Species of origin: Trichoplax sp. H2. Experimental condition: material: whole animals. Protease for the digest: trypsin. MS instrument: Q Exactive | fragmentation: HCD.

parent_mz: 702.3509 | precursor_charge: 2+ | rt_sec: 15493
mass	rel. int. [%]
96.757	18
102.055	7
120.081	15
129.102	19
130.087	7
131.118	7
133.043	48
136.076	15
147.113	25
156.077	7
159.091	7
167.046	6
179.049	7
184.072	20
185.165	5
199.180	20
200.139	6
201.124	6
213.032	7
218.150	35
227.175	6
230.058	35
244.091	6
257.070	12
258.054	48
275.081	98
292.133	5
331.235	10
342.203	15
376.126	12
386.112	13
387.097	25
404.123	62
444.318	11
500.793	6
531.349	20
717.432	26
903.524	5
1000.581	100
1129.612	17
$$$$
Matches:
- C(cam)NEPSVWSLLAK (0.99)
Chemical formula: C62H98N16O19S; Monoisotopic mass: 1402.6915 Da; Matched intensity: 78%; Cleavages seen: 9 of 11; Source protein: Clathrin heavy chain (TRIADDRAFT_51044, B3SAN9); Location: 1104-1115; Precursor neutral mass: 1402.687 Da; Residues the ladder does not order: C1-N2, S5-V6
Fragment matches:
147.113,y1
218.150,y2
331.235,y3
444.318,y4
531.349,y5
717.432,y6
903.524,y8
1000.581,y9
500.793,y9^2
275.081,b2
404.123,b3
129.102,y1-18
130.087,y1-17
200.139,y2-18
201.124,y2-17
257.070,b2-18
258.054,b2-17
386.112,b3-18
387.097,b3-17
133.043,a1
376.126,a3
199.180,int LL-28
227.175,int LL
244.091,int NE
102.055,E immonium
159.091,W immonium